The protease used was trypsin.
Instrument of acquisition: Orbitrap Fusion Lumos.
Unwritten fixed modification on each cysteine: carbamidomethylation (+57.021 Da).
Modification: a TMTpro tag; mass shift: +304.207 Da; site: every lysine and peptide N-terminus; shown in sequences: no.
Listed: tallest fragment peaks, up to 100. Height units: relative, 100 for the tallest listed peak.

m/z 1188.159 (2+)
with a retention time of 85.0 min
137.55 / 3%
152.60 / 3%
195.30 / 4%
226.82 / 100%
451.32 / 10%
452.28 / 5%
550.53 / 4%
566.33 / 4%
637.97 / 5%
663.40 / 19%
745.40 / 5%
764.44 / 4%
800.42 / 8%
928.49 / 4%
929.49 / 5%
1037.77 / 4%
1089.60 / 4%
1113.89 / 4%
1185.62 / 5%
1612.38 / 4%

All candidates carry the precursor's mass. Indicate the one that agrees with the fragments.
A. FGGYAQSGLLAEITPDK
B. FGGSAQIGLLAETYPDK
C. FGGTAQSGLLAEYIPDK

The answer is A. Matched b and y ion counts: 8 for A, 4 for B and 4 for C.

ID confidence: 99%
Peak annotations:
451.32	y1
663.40	y3
764.44	y4
452.28	b1
566.33	b3
800.42	b5
928.49	b6
1185.62	b9